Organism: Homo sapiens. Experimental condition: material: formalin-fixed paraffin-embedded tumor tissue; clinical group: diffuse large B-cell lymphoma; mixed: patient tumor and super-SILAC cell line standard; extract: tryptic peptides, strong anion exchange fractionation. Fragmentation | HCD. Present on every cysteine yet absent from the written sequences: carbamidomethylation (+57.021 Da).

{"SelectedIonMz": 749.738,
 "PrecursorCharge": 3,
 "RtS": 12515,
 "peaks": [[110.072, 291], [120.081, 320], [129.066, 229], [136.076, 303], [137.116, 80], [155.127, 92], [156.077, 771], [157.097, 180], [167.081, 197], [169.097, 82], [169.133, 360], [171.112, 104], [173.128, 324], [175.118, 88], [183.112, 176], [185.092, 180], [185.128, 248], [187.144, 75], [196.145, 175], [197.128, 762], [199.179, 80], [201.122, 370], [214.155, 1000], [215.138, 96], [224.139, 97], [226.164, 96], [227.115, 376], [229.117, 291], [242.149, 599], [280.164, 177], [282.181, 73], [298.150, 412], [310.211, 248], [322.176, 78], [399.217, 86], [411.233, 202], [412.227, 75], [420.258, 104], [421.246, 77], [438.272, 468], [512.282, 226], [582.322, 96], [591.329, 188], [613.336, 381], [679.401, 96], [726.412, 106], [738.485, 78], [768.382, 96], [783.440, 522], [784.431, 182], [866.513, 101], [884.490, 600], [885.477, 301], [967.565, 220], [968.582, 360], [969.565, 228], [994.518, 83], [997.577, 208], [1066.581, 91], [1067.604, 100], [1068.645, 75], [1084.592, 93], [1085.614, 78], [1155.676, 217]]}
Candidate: QIPVLQTNN[Deamidated]GPSLTGLTTIAAH, probability 80%; else QIPVLQTN[Deamidated]NGPSLTGLTTIAAH, probability 15%
From protein: Eukaryotic translation elongation factor 1 epsilon-1 (EEF1E1, O43324)
Protein's organism: Homo sapiens
Peaks accounted for (top candidate): 214.155 = a2+ | 156.077 = y1+ | 197.128 = PV internal | 884.490 = y9+ | 242.149 = b2+ | 783.440 = y8+ | 438.272 = b4+ | 298.150 = y3+ | 613.336 = y6+ | 227.115 = y2+ | 201.122 = SL internal | 169.133 = PV-CO internal | 173.128 = SL-CO internal | 110.072 = H immonium | 185.128 = IA internal | 310.211 = IPV internal | 512.282 = y5+ | 997.577 = y10+ | 411.233 = y4+ | 167.081 = PS-H2O internal | 591.329 = y12++ | 185.092 = PS internal | 157.097 = PS-CO internal | 183.112 = SL-H2O internal | 726.412 = y7+ | 171.112 = GL internal | 420.258 = b4-H2O+ | 224.139 = b2-H2O+ | 582.322 = y12-H2O++ | 215.138 = LT internal | 679.401 = b6+ | 1084.592 = y11+ | 1066.581 = y11-H2O+ | 994.518 = y20-H2O++ | 322.176 = b3-NH3+ | 421.246 = b4-NH3+ | 187.144 = LT-CO internal